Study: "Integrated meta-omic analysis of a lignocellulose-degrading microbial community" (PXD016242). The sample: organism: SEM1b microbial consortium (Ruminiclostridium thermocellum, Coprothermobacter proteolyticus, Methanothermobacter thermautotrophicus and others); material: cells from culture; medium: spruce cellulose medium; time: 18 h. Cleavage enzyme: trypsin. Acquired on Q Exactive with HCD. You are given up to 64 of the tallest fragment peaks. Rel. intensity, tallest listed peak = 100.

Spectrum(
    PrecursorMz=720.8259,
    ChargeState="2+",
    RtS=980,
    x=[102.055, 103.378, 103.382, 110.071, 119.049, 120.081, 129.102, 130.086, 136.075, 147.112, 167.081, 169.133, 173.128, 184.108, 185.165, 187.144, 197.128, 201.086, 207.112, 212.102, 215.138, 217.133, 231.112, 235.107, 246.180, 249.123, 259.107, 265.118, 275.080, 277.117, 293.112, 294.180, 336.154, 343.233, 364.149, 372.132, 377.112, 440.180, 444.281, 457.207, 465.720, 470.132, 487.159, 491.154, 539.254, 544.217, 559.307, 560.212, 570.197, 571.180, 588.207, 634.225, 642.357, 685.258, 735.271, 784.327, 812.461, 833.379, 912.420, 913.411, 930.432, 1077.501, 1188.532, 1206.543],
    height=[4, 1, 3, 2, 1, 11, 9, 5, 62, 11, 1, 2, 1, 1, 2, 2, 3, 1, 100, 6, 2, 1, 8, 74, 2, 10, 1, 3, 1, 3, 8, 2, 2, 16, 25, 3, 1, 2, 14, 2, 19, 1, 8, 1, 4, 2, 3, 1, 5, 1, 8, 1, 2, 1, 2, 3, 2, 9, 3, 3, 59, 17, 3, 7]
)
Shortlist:
* AYEFPNC[Carbamidomethyl]DTPVK [confident]
Molecular formula: C64H93N15O21S; Calculated monoisotopic mass: 1439.6391 Da; Precursor mass error: -1.3 ppm; Backbone bonds with an ion: 9 of 11; Order not fixed by the main ion series: A1-Y2, N6-C7
Peak labels:
  102.055 Imm-E
  120.081 Imm-F
  129.102 y1-H2O
  130.086 y1-NH3
  136.075 Imm-Y
  147.112 y1
  169.133 internal PV-CO
  184.108 internal PN-CO
  197.128 internal PV
  207.112 a2
  212.102 internal PN
  235.107 b2
  246.180 y2
  249.123 internal EF-CO
  259.107 internal EF-H2O
  265.118 internal YE-CO
  275.080 internal NC[Carbamidomethyl]
  277.117 internal EF
  293.112 internal YE
  336.154 a3
  343.233 y3
  364.149 b3
  372.132 internal PNC[Carbamidomethyl]
  377.112 internal C[Carbamidomethyl]DT
  440.180 internal YEF
  444.281 y4
  457.207 y8-NH3(2+)
  465.720 y8(2+)
  487.159 internal PNC[Carbamidomethyl]D
  491.154 internal NC[Carbamidomethyl]DT
  539.254 y9(2+)
  559.307 y5
  588.207 internal PNC[Carbamidomethyl]DT
  685.258 internal PNC[Carbamidomethyl]DTP
  833.379 y7
  912.420 y8-H2O
  913.411 y8-NH3
  930.432 y8
  1077.501 y9
  1188.532 y10-H2O
  1206.543 y10